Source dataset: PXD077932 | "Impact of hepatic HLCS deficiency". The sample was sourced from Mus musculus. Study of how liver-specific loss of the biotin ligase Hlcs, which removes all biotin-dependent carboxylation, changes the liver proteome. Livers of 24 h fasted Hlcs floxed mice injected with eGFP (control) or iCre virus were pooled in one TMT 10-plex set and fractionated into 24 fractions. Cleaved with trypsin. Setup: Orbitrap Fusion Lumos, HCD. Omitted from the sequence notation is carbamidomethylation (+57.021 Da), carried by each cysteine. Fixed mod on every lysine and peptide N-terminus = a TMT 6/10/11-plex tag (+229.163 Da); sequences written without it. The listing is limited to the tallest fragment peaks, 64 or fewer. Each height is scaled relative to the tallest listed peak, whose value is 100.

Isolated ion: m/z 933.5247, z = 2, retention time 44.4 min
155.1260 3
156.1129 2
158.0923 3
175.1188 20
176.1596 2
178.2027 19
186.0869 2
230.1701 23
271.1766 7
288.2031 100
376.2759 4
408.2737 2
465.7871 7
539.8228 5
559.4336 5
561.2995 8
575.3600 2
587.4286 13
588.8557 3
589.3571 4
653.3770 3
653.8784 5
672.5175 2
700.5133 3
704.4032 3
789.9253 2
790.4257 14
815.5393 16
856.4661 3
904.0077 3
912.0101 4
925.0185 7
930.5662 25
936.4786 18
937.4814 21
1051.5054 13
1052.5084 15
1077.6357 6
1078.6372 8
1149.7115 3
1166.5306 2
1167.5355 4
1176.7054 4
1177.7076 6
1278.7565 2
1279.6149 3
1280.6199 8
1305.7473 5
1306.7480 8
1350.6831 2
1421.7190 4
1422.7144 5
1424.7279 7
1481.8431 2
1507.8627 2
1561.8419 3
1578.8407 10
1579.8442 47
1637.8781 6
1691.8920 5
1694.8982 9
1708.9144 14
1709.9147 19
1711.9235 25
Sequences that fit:
1. KLDDFVETGDIR (confident)
Modifications: only the fixed ones
Elemental formula: C77[13C]8H138N18[15N]2O26
Precursor mass error: +2.6 ppm
Explained intensity: 55%
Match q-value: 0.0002
Order not shown by the fragments: T8-D10
Peak identities: 175.1188 = y1, 288.2031 = y2, 561.2995 = y5, 936.4786 = y8, 1051.5054 = y9, 1166.5306 = y10, 1279.6149 = y11, 587.4286 = b1, 700.5133 = b2, 815.5393 = b3, 930.5662 = b4, 1077.6357 = b5, 1176.7054 = b6, 588.8557 = b6++, 1305.7473 = b7, 653.3770 = b7++, 1578.8407 = b10, 789.9253 = b10++, 158.0923 = y1-NH3, 271.1766 = y2-NH3, 559.4336 = a1, 672.5175 = a2, 230.1701 = intact tag, 589.3571 = b6++ isotope, 937.4814 = y8 isotope, 1052.5084 = y9 isotope